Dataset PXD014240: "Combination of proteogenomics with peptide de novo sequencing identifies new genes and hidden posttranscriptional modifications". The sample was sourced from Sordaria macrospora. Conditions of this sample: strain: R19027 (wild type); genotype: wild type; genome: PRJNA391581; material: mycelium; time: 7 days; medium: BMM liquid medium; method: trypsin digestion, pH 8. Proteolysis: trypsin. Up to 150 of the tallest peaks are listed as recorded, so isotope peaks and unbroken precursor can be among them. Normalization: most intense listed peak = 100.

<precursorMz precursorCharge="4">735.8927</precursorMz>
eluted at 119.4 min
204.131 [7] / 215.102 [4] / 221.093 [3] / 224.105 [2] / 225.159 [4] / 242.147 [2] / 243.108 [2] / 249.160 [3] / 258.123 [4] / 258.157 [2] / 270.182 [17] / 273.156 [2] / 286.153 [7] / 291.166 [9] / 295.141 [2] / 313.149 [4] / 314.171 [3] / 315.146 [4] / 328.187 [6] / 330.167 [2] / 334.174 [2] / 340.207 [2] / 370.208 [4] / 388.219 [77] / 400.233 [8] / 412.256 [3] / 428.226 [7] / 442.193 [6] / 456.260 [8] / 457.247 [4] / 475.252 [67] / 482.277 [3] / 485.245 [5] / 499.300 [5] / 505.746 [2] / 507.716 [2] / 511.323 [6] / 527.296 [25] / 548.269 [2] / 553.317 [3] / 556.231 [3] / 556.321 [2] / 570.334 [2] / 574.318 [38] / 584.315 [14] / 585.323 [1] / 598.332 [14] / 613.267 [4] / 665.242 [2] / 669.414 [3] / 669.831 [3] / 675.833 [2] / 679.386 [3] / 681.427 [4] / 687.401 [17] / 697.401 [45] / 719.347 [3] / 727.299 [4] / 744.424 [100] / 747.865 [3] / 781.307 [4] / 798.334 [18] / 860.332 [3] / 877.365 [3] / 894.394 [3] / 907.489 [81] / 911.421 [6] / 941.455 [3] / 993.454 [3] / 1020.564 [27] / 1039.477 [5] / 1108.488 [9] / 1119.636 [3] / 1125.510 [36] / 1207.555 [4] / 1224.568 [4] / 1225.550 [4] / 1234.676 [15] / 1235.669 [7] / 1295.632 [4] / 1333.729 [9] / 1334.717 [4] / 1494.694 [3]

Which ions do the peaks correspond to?
| m/z | ion |
|---|---|
| 204.131 | y2 |
| 291.166 | y3 |
| 388.219 | y4 |
| 475.252 | y5 |
| 574.318 | y6 |
| 687.401 | y7 |
| 744.424 | y8 |
| 907.489 | y9 |
| 1020.564 | y10 |
| 1119.636 | y11 |
| 1234.676 | y12 |
| 1333.729 | y13 |
| 270.182 | b3 |
| 456.260 | b4 |
| 527.296 | b5 |
| 584.315 | b6 |
| 697.401 | b7 |
| 273.156 | y3-H2O |
| 370.208 | y4-H2O |
| 457.247 | y5-H2O |
| 679.386 | b7-H2O |
| 499.300 | a5 |
| 556.321 | a6 |
| 215.102 | internal VD |
| 221.093 | internal YG |
| 242.147 | internal AGL |
| 243.108 | internal GNA |
| 258.123 | internal WA |
| 286.153 | internal VW |
| 295.141 | internal PSQ-H2O |
| 313.149 | internal PSQ |
| 314.171 | internal VDV |
| 315.146 | internal WAG |
| 328.187 | internal LVD |
| 334.174 | internal LYG |
| 428.226 | internal WAGL |
| 442.193 | internal PSQE |
| 556.231 | internal PSQEN |
| 585.323 | b6 iso1 |
| 1235.669 | y12 iso1 |

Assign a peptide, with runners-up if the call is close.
{"AVVWAGLPSQENGNALVDVLYGLVSPSGK": "very high"}